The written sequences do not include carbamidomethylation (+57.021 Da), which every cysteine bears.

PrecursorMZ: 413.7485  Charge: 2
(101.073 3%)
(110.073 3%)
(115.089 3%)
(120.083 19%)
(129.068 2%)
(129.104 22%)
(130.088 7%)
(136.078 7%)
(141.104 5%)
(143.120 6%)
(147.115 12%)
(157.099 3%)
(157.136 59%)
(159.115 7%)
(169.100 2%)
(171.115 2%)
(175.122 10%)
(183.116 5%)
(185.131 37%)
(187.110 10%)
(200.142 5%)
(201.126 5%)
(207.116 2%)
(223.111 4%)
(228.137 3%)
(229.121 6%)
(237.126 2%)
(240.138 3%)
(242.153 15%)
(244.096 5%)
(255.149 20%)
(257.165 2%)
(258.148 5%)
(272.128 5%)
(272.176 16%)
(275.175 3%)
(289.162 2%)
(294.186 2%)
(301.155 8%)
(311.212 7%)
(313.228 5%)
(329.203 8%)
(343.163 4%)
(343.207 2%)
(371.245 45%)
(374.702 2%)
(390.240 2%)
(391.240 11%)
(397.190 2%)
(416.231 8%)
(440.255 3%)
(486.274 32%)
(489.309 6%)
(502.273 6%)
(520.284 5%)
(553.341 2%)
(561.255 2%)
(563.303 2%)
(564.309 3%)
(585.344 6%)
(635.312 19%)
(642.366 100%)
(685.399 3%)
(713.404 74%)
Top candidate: IAGVDVPR
ID confidence: 99%
Modified residues: none
Theoretical neutral mass: 825.4709 Da
Intensity explained: 65%
Backbone bonds with an ion: 7 of 7
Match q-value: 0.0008
Protein: Small ribosomal subunit protein uS13 (rpsM, A0A1D2JVK1)
Protein positions: 4-11
Neutral mass: 825.482 Da
Annotated peaks: 642.366: y6; 713.404: y7; 157.136: a2; 371.245: y3; 185.131: b2; 486.274: y4; 129.104: GV-CO internal; 255.149: y2-NH3; 272.176: y2; 242.153: b3; 175.122: y1; 585.344: y5; 272.128: GVD internal; 157.099: GV internal; 101.073: AG-CO internal; 228.137: AGV internal; 129.068: AG internal

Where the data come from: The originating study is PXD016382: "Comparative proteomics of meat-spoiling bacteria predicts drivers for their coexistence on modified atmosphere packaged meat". The digestion used trypsin. Run on Q Exactive HF-X, fragmented with HCD.